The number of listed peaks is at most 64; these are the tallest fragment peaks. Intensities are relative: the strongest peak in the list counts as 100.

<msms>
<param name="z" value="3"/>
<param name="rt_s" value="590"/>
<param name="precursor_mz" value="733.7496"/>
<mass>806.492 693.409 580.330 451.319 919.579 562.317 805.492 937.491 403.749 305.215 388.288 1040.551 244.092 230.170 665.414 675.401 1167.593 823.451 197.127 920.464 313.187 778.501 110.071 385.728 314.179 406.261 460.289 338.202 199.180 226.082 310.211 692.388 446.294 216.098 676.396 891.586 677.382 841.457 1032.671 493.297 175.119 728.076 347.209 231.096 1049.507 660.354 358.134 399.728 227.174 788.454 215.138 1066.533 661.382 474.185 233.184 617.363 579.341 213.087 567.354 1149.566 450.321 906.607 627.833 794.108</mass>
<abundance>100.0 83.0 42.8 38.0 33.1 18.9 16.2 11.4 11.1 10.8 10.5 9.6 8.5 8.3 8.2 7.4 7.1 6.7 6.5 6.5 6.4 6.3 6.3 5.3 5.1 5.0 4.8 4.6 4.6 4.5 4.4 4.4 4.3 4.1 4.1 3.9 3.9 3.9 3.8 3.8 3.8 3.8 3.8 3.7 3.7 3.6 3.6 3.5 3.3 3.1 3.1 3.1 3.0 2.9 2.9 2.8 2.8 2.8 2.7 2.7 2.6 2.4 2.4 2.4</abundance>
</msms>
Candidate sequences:
#1 (tmtpro)-TSSLLILTENENEK(tmtpro) (99%)
Formula: C83[13C]14H165N19[15N]4O33 | Theoretical neutral mass: 2198.2291 Da | Precursor mass error: -1.0 ppm | Bond coverage: 11 of 13 | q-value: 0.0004 | From protein: Serine/threonine-protein kinase MRCK beta (CDC42BPB, Q9Y5S2) | Protein positions: 1189-1202 | Neutral mass: 2198.227 Da
Peak assignments: 197.127 internal LT-H2O, 199.180 internal LL-CO, 213.087 internal TE-H2O, 215.138 internal LT, 216.098 internal EN-CO, 226.082 internal EN-H2O, 227.174 internal LL, 231.096 internal TE, 244.092 internal EN, 305.215 whole tag, 358.134 internal NEN, 406.261 b1, 451.319 y1, 474.185 internal TENE, 493.297 b2, 562.317 b3-H2O, 580.330 b3, 665.414 a4, 675.401 b4-H2O, 676.396 y3-H2O, 677.382 y3-NH3, 693.409 b4, 728.076 p-NH3+++, 778.501 a5, 806.492 b5, 823.451 y4, 891.586 a6, 919.579 b6, 920.464 y5-NH3, 937.491 y5, 1032.671 b7, 1049.507 y6-NH3, 1066.533 y6, 1149.566 y7-H2O, 1167.593 y7

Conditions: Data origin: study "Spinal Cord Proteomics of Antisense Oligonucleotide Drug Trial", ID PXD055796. This sample is of Homo sapiens origin. The sample: run type: fraction series; material: spinal cord tissue; extract: high-pH reversed-phase peptide fraction; fraction: 86. Digestion of the proteins employed trypsin. MS/MS on Orbitrap Astral, fragmentation by HCD.